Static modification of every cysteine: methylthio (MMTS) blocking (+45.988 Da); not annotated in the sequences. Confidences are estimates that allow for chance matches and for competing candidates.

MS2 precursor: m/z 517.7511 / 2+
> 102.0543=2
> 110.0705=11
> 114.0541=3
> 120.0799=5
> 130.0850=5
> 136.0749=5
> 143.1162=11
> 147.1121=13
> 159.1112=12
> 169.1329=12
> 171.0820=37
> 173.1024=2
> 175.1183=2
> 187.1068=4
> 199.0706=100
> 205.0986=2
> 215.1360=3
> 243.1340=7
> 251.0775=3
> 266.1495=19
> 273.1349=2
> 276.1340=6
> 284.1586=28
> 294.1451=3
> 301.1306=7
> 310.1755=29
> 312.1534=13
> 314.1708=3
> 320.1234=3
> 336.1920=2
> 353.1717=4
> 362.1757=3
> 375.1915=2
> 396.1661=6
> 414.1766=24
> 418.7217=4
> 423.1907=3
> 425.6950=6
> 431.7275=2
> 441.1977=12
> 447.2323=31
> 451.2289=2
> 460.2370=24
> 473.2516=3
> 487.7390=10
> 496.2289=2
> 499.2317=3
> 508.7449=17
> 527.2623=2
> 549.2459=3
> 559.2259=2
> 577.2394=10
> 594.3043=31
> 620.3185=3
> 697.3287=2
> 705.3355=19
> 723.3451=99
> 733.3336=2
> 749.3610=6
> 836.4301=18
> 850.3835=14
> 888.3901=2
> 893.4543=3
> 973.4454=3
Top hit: (+26.02)-DGIEFHYK [likely, 80%]
Observed mass: 1033.488 Da
Peak annotations:
  102.05 imm. E
  110.07 imm. H
  114.05 a1
  120.08 imm. F
  130.09 y1-NH3
  136.07 imm. Y
  147.11 y1
  199.07 b2
  243.13 internal IE
  273.13 internal HY-CO
  284.16 a3
  294.15 b3-H2O
  301.13 internal HY
  310.18 y2
  312.15 b3
  353.17 y5-H2O(2+)
  362.18 y5(2+)
  396.17 internal EFH-H2O
  414.18 internal EFH
  418.72 y6(2+)
  423.19 b4-H2O
  441.20 b4
  447.23 y3
  508.74 p-H2O(2+)
  527.26 internal IEFH
  577.24 internal EFHY
  594.30 y4
  705.34 y5-H2O
  723.35 y5
  836.43 y6
  888.39 b7
  893.45 y7

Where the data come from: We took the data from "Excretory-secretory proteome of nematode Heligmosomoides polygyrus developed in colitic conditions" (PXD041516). The sample is from Heligmosomoides polygyrus bakeri. Experimental condition: material: excretory-secretory products; time: L4 stage (6 days post infection). Protein digestion was performed with trypsin. Run on LTQ Orbitrap Elite.